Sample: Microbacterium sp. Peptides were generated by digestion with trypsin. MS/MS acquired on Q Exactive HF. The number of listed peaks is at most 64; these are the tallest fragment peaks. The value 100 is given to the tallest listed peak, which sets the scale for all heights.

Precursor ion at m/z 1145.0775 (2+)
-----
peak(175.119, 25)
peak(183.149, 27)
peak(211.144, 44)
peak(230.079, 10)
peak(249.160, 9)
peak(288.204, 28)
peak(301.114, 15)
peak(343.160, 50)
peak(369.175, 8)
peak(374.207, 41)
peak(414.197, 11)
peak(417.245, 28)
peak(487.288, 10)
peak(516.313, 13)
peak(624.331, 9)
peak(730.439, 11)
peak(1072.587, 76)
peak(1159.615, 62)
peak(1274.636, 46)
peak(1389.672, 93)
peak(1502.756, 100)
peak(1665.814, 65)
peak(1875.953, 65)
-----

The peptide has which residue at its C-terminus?
Arginine (R).

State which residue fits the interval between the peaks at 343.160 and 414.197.
A difference of 71.037 is observed; it matches alanine (A), residue mass 71.037.

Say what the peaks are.
y13 1502.76
y12 1389.67
y9 1072.59
y14 1665.81
y16 1875.95
y10 1159.62
b3 343.16
y11 1274.64
int PL 211.14
int PLY 374.21
y3 417.25
y2 288.20
int PL-CO 183.15
y1 175.12
int NDA 301.11
y4 516.31
b4 414.20
y6 730.44
int PLYI 487.29
int ND 230.08
b6 624.33

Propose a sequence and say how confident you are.
INDAPLYIDDSPNMTLVEIR - 99%

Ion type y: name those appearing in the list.
y1, y2, y3, y4, y6, y9, y10, y11, y12, y13, y14 and y16.

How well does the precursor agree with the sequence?
With a calculated m/z of 1145.0752, the error comes to +2.0 ppm.